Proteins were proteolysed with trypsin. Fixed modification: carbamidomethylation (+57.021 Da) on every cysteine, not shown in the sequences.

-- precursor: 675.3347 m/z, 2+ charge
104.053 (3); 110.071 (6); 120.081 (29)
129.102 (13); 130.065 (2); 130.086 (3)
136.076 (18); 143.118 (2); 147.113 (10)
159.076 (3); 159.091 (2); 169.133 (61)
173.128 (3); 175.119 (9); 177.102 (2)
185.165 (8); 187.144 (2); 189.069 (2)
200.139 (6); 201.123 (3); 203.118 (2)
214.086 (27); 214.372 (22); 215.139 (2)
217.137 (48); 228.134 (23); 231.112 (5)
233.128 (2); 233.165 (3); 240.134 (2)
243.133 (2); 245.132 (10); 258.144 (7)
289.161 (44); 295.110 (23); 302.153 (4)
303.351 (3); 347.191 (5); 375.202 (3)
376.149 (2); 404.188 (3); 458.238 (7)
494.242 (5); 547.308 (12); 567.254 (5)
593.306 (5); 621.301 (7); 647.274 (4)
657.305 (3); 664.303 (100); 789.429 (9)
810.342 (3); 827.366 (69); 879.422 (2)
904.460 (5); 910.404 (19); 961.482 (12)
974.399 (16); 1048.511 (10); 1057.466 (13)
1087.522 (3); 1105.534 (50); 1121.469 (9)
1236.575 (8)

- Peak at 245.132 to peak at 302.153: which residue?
  The residue mass of glycine (G) is 57.021, which matches the gap of 57.021.

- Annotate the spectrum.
  1105.53  y11+
217.14  a2+
129.10  y1-H2O+
961.48  y9+
547.31  y5+
1048.51  y10+
245.13  b2+
147.11  y1+
789.43  y7+
1236.58  y12+
258.14  y2-H2O+
904.46  y8+
347.19  y3+
302.15  b3+
1087.52  y11-H2O+
130.09  y1-NH3+
104.05  imm(M)

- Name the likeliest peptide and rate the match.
  LMGSGDLESLAEK
Assignment confidence: 0.99
Other contenders: none
Likely also present: GGIFM(+15.99)YPYDNR (2+), giving y1+ 175.12, b3+ 228.13, y2+ 289.16, b4+ 375.20, y3+ 404.19, y4+ 567.25, y5+ 664.30, y6+ 827.37, y7+ 974.40, y8+ 1121.47